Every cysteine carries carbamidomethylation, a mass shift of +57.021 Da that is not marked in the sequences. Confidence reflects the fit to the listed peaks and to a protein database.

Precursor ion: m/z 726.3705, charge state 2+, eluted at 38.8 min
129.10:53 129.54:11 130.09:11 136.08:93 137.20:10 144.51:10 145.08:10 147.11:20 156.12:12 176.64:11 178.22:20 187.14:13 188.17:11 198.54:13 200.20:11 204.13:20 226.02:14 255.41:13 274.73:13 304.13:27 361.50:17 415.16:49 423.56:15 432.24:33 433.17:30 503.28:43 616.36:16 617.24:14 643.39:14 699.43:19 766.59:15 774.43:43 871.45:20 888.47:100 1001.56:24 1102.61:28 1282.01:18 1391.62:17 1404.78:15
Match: EGYTINGTIAGLDK, 0.99
Mods: none
Formula: C63H102N16O23
Calculated monoisotopic mass: 1450.7304 Da
Backbone bonds with an ion: 8 of 13
Source protein: Alkyl hydroperoxide reductase/ Thiol specific antioxidant/ Mal allergen (Fjoh_2011, A5FIC8)
Position in protein: 26-39
Organism: Flavobacterium johnsoniae
Measured neutral mass: 1450.726 Da
Order taken from the database: E1-Y3, G7-T8, G11-D13
Identified fragments: y1 +K (147.11) | y4 +GLD (432.24) | y5 +A (503.28) | y6 +I (616.36) | y8 +GT (774.43) | y9 +N (888.47) | y10 +I (1001.56) | y11 +T (1102.61) | y1-H2O (129.10) | y1-NH3 (130.09) | y9-NH3 (871.45) | b4-H2O (433.17) | immonium Y (136.08)

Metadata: Organism: Flavobacterium johnsoniae UW101. Recorded for this sample: strain: UW101; extract: SDS-PAGE gel bands, trypsin digest. Digestion protease: trypsin. The mass spectrometer was Orbitrap Fusion Lumos.